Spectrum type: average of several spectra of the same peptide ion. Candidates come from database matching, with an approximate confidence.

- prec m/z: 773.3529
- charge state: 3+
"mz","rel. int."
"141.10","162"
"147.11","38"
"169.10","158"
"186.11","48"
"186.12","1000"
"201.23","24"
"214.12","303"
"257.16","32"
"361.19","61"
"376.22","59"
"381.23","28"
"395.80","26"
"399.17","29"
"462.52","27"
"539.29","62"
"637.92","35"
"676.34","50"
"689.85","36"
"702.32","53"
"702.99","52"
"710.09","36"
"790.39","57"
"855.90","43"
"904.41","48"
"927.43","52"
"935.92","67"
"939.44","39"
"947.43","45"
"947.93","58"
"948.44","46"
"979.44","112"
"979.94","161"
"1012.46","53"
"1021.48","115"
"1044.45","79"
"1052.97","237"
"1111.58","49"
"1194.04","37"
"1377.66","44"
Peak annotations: 147.11 y1; 186.12 a2; 214.12 b2; 257.16 y2-18; 361.19 b3; 376.22 y3; 539.29 y4; 676.34 y5; 702.32 y17^3; 790.39 y6; 855.90 y14^2; 927.43 y7; 935.92 y15^2; 947.43 y16-64^2; 947.93 y16-64^2 isotope; 948.44 y16-64^2 2nd isotope; 979.44 y16^2; 979.94 y16^2 isotope; 1044.45 y17-17^2; 1052.97 y17^2; 1111.58 y9; 1377.66 y11
Likeliest peptide: NVFSC[+57.0215]SVM[+15.9949]HEALHNHYTQK (probable); else NVFSC[+57.0215]SVMH[+15.9949]EALHNHYTQK (unlikely)
The fragments leave the site open.
Modifications: carbamidomethylation on C5 and oxidation on M8
Bond coverage: 12 of 18

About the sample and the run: Tandem mass spectra were obtained by HCD.